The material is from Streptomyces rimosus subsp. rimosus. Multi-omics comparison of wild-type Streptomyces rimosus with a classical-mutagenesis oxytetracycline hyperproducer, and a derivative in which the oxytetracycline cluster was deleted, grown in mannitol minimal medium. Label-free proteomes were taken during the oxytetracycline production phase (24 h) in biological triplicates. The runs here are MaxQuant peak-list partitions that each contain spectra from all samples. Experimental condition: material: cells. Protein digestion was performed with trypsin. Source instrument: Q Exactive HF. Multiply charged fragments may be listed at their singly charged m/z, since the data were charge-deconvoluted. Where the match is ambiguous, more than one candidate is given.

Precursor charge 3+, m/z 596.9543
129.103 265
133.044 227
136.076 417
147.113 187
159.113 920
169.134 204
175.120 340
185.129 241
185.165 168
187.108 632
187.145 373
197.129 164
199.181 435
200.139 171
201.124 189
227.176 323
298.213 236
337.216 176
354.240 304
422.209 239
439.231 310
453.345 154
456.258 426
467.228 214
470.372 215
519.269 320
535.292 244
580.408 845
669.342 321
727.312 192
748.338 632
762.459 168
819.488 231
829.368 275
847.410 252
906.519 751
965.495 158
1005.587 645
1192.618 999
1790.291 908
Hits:
* EHVFGVC(cam)LVNDWSAR [90%]
Modifications: carbamidomethylation on C7
Formula: C79H117N23O23S
Calculated mass: 1787.8413 Da
Matched intensity: 16%
Backbone bonds with an ion: 6 of 14
Taxon: Streptomyces rimosus
Residues the ladder does not order: E1-V6, N10-D11, W12-A14
Ion assignments: y1 175.120 | y4 519.269 | y6 748.338 | y7 847.410 | b6 669.342 | b7 829.368 | imm. C(cam) 133.044